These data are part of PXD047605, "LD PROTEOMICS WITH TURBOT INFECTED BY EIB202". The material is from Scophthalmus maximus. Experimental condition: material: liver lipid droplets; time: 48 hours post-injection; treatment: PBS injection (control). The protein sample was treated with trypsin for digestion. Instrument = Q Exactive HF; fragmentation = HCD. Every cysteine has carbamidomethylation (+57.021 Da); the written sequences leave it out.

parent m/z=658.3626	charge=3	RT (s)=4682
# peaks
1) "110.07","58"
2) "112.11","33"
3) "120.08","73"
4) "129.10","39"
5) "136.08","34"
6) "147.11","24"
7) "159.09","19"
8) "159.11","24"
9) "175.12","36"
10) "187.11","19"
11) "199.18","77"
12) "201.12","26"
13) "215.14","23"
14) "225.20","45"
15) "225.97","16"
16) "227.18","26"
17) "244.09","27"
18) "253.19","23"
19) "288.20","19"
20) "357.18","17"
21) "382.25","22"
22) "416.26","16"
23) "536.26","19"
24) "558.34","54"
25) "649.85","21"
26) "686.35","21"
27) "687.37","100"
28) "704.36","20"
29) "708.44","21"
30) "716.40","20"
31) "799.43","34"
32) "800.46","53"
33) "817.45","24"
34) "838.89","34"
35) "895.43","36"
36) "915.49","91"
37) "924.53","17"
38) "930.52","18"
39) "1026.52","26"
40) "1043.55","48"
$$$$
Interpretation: LIGGEVFTLQDIENGVLR (confidence 99%)
Elemental formula: C88H145N23O28
Calculated monoisotopic mass: 1972.0629 Da
Precursor error: +1.5 ppm
Intensity explained: 57%
Bonds covered: 10 of 17
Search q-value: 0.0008
Neutral mass: 1972.066 Da
Termini: one end was not made by the enzyme
Order not fixed by the main ion series: G3-F7, N14-V16
Fragment assignments:
immonium F 120.08
y1 175.12
a2 199.18
internal-TL 215.14
b2 227.18
internal-QD 244.09
y2 288.20
internal-LQD 357.18
y5 558.34
y6 687.37
b7 716.40
b8-H2O 799.43
y7 800.46
b8 817.45
y8 915.49
b9 930.52
y9-NH3 1026.52
y9 1043.55